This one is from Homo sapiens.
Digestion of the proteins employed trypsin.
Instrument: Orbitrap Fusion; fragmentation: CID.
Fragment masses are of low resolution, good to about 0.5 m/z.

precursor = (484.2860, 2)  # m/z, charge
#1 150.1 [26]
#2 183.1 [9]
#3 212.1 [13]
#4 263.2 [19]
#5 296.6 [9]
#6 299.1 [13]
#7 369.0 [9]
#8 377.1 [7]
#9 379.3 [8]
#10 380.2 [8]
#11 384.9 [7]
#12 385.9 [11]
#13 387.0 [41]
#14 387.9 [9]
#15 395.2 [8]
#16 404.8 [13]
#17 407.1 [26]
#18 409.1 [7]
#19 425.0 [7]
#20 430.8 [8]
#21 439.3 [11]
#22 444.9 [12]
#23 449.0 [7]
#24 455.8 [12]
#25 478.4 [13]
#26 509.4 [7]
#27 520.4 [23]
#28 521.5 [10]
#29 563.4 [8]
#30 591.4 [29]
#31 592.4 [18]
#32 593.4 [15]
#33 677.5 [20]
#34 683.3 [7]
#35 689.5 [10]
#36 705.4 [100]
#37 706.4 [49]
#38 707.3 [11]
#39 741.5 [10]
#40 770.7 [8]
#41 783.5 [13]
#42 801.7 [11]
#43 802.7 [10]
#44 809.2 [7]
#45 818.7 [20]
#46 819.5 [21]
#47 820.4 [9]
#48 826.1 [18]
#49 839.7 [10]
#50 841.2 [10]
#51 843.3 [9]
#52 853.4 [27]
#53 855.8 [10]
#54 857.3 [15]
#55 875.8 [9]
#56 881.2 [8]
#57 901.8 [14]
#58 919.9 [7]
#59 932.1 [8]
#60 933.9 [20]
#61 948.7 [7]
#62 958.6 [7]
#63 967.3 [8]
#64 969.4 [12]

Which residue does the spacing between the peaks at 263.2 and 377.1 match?
It works out to 113.9, which fits asparagine (N) (residue mass 114.0).

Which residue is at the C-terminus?
Methionine, i.e. M.

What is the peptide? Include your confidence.
LPPVLANLM (0.99)

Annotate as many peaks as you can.
y1	150.1
a2	183.1
y2	263.2
y3	377.1
b5	520.4
b5 M+1	521.5
a6	563.4
b6	591.4
b7	705.4
b7 M+1	706.4
b8	818.7

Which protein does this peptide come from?
Serine/threonine-protein phosphatase 1 regulatory subunit 10 (PPP1R10, Q96QC0), residues 554 to 562.